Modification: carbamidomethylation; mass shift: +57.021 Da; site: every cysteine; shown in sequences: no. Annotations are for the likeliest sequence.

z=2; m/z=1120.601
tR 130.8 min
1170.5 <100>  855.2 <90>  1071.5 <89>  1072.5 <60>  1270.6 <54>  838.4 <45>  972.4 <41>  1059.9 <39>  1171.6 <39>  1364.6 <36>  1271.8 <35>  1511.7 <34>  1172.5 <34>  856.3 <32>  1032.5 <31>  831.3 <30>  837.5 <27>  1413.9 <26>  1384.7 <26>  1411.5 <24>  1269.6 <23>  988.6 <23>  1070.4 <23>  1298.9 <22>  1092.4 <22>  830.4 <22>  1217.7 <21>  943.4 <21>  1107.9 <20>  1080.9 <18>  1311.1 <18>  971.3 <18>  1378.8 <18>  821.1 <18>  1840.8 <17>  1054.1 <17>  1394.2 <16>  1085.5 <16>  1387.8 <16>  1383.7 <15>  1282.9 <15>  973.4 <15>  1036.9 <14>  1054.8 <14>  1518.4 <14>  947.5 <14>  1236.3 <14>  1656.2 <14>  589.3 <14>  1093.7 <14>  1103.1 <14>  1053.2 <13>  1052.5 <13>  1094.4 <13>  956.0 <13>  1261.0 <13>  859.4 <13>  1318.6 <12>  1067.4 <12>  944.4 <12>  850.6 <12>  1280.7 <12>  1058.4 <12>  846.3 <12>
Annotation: y(8) = 830.4, y(9) +L = 943.4, y(10) +Q = 1071.5, y(11) +V = 1170.5, y(12) +V = 1269.6, b(9) = 971.3, b(10) +V = 1070.4, y(9) iso1 = 944.4, y(10) iso1 = 1072.5, y(11) iso1 = 1171.6
Interpretation: DDLDEAAQLVVQLSEIVALAK [highly likely, 90%]
Explained intensity: 26% | Bond coverage: 5 of 20

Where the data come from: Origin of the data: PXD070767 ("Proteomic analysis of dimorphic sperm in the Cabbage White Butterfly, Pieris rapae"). In terms of species, the sample is from Pieris rapae rapae. Enzyme used for proteolysis: trypsin. How were the spectra acquired? On Orbitrap Fusion Lumos, using CID. Fragment tolerance: 0.5 m/z.